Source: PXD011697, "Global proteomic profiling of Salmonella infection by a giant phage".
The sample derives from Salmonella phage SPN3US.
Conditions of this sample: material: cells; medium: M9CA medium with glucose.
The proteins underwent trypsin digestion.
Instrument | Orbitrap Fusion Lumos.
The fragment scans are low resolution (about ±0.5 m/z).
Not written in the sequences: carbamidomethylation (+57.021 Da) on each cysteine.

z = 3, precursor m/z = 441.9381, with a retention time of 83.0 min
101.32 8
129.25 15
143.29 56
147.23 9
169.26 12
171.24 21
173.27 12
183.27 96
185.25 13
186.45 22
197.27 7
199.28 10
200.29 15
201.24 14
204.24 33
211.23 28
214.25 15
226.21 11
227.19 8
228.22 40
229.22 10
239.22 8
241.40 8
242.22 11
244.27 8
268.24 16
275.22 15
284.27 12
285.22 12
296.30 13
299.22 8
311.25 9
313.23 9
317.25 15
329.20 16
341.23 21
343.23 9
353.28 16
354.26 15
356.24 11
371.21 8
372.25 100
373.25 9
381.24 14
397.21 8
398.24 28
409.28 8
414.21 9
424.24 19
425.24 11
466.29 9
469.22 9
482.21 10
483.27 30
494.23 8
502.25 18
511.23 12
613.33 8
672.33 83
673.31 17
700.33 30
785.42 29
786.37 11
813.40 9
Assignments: 372.25 (y4) | 143.29 (a2) | 204.24 (y2) | 700.33 (y7) | 483.27 (y5-NH3 or a5) | 398.24 (b4) | 171.24 (b2) | 275.22 (y3) | 381.24 (b4-NH3) | 284.27 (b3) | 511.23 (b5) | 356.24 (b7 2+) | 373.25 (y4 isotope) | 147.23 (y1) | 813.40 (y8) | 613.33 (y6)
Hits:
1) GILNLLSLQPAGK, very high
Formula: C60H106N16O17 | Precursor mass error: +0.2 ppm | Bond coverage: 10 of 12 | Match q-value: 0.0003 | Order not shown by the fragments: G1-I2, L8-Q9